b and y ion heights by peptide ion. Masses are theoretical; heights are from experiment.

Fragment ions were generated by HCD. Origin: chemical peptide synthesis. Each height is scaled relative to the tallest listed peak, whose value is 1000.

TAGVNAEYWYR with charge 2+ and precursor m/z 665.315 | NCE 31
(173.092; 540)[b2]  (175.119; 135)[y1]  (230.114; 923)[b3]  (329.182; 135)[b4]  (338.182; 163)[y2]  (443.225; 36)[b5]  (501.227; 28)[y7^2]  (514.262; 25)[b6]  (524.262; 209)[y3]  (550.762; 5)[y8^2]
(579.272; 5)[y9^2]  (614.791; 7)[y10^2]  (643.305; 8)[b7]  (687.325; 387)[y4]  (806.368; 5)[b8]  (816.367; 402)[y5]  (887.405; 390)[y6]  (1001.448; 1000)[y7]  (1100.516; 96)[y8]  (1155.510; 3)[b10]
(1157.537; 494)[y9]  (1228.575; 21)[y10]

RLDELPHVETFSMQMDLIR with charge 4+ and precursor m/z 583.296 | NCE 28
(175.119; 139)[y1]  (288.203; 125)[y2]  (324.181; 60)[y5^2]  (385.219; 19)[b3]  (388.210; 27)[y6^2]  (401.287; 222)[y3]  (431.233; 112)[b7^2]  (475.577; 70)[b12^3]  (480.767; 111)[b8^2]  (514.262; 29)[b4]
(516.314; 637)[y4]  (545.288; 298)[b9^2]  (570.781; 24)[y9^2]  (595.812; 448)[b10^2]  (627.346; 120)[b5]  (647.354; 1000)[y5]  (669.346; 214)[b11^2]  (712.862; 965)[b12^2]  (724.399; 20)[b6]  (775.413; 482)[y6]
(778.382; 104)[b13^2]  (842.412; 177)[b14^2]  (861.458; 70)[b7]  (906.454; 26)[y7]

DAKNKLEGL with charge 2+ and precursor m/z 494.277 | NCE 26
(132.102; 90)[y1]  (187.071; 116)[b2]  (189.123; 226)[y2]  (315.166; 45)[b3]  (318.166; 74)[y3]  (335.698; 27)[b6^2]  (400.219; 320)[b7^2]  (401.245; 583)[y7^2]  (428.730; 134)[b8^2]  (431.250; 39)[y4]
(436.764; 1000)[y8^2]  (557.304; 71)[b5]  (559.345; 86)[y5]  (670.388; 184)[b6]  (673.388; 450)[y6]  (799.431; 193)[b7]  (801.483; 193)[y7]  (856.452; 42)[b8]

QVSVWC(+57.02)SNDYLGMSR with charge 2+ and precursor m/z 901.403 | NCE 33
(175.119; 298)[y1]  (228.134; 413)[b2]  (262.151; 240)[y2]  (315.166; 117)[b3]  (450.213; 423)[y4]  (563.297; 139)[y5]  (726.360; 583)[y6]  (841.387; 110)[y7]  (955.430; 128)[y8]  (1042.462; 588)[y9]
(1202.493; 835)[y10]  (1388.572; 1000)[y11]  (1574.673; 463)[y13]

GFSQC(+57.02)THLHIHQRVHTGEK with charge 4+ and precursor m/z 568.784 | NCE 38
(147.113; 1000)[y1]  (205.097; 391)[b2]  (333.177; 337)[y3]  (434.225; 436)[y4]  (531.290; 168)[y13^3]  (546.289; 343)[y9^2]  (602.831; 182)[y10^2]  (671.360; 271)[y11^2]  (690.013; 180)[y17^3]  (727.902; 320)[y12^2]
(796.432; 253)[y13^2]  (826.453; 199)[y7]  (926.971; 334)[y15^2]  (1091.570; 219)[y9]

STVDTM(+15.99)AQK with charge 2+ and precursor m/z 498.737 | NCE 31
(147.113; 177)[y1]  (189.087; 632)[b2]  (275.171; 78)[y2]  (346.208; 133)[y3]  (404.697; 101)[y7^2]  (493.244; 97)[y4]  (504.230; 15)[b5]  (594.292; 423)[y5]  (709.319; 1000)[y6]  (808.387; 749)[y7]

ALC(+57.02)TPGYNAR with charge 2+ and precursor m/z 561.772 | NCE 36
(175.119; 76)[y1]  (185.128; 153)[b2]  (246.156; 41)[y2]  (339.172; 138)[y6^2]  (345.159; 77)[b3]  (360.199; 34)[y3]  (389.696; 7)[y7^2]  (523.262; 31)[y4]  (580.284; 126)[y5]  (677.337; 1000)[y6]
(778.384; 229)[y7]  (938.415; 280)[y8]

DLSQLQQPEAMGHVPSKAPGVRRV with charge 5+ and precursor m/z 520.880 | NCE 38
(118.086; 21)[y1]  (229.118; 198)[b2]  (274.187; 15)[y2]  (316.150; 36)[b3]  (342.219; 36)[y6^2]  (356.221; 49)[y10^3]  (377.738; 33)[y7^2]  (434.930; 20)[y12^3]  (441.785; 49)[y8^2]  (444.209; 70)[b4]
(453.937; 45)[y13^3]  (485.301; 97)[y9^2]  (497.617; 37)[y14^3]  (521.296; 139)[y15^3]  (533.828; 1000)[y10^2]  (557.293; 84)[b5]  (564.310; 60)[y16^3]  (583.362; 226)[y11^2]  (596.661; 174)[y17^3]  (651.891; 72)[y12^2]
(680.402; 241)[y13^2]  (683.431; 50)[y6]  (685.352; 12)[b6]  (745.922; 100)[y14^2]  (754.468; 16)[y7]  (781.441; 154)[y15^2]  (845.962; 78)[y16^2]  (894.489; 93)[y17^2]  (958.518; 11)[y18^2]  (969.595; 9)[y9]
(1066.648; 86)[y10]

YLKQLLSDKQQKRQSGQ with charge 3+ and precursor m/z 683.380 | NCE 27
(147.076; 207)[y1]  (277.155; 123)[b2]  (405.250; 67)[b3]  (480.254; 41)[y8^2]  (533.308; 143)[b4]  (544.302; 384)[y9^2]  (575.290; 68)[y5]  (601.815; 46)[y10^2]  (645.331; 301)[y11^2]  (646.392; 93)[b5]
(701.873; 505)[y12^2]  (703.385; 65)[y6]  (758.416; 655)[y13^2]  (822.445; 1000)[y14^2]  (831.443; 41)[y7]  (886.492; 927)[y15^2]  (943.034; 77)[y16^2]  (951.531; 55)[b16^2]  (959.502; 130)[y8]  (961.535; 92)[b8]
(1089.630; 33)[b9]

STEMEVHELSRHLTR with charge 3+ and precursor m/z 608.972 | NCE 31
(175.119; 92)[y1]  (189.087; 165)[b2]  (318.130; 90)[b3]  (385.225; 13)[y6^2]  (441.767; 54)[y7^2]  (449.170; 10)[b4]  (506.288; 93)[y8^2]  (526.310; 51)[y4]  (574.818; 355)[y9^2]  (578.213; 16)[b5]
(624.352; 406)[y10^2]  (688.873; 583)[y11^2]  (754.394; 884)[y12^2]  (818.915; 1000)[y13^2]  (869.439; 80)[y14^2]

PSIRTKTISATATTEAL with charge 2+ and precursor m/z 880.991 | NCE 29
(132.102; 99)[y1]  (185.092; 99)[b2]  (433.229; 81)[y4]  (454.277; 81)[b4]  (578.838; 131)[b11^2]  (614.356; 286)[b12^2]  (664.880; 359)[b13^2]  (683.420; 105)[b6]  (715.404; 330)[b14^2]  (779.925; 1000)[b15^2]
(815.444; 810)[b16^2]  (897.552; 342)[b8]  (1055.621; 243)[b10]  (1156.668; 172)[b11]  (1227.706; 373)[b12]  (1328.753; 152)[b13]

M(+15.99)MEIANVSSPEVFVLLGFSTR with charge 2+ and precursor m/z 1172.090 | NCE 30
(175.119; 95)[y1]  (279.083; 425)[b2]  (363.199; 87)[y3]  (408.126; 826)[b3]  (510.267; 79)[y4]  (521.210; 304)[b4]  (567.289; 370)[y5]  (680.373; 227)[y6]  (706.290; 81)[b6]  (793.457; 391)[y7]
(805.358; 341)[b7]  (892.525; 208)[y8]  (1039.594; 242)[y9]  (1364.757; 822)[y12]  (1451.789; 557)[y13]  (1538.821; 1000)[y14]  (1637.890; 77)[y15]  (1822.970; 108)[y17]

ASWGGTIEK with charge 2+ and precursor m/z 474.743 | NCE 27
(147.113; 53)[y1]  (159.076; 207)[b2]  (276.155; 52)[y2]  (345.156; 6)[b3]  (389.239; 26)[y3]  (395.708; 380)[y7^2]  (402.177; 20)[b4]  (439.224; 99)[y8^2]  (490.287; 22)[y4]  (547.309; 149)[y5]
(604.330; 1000)[y6]  (790.409; 588)[y7]  (877.441; 105)[y8]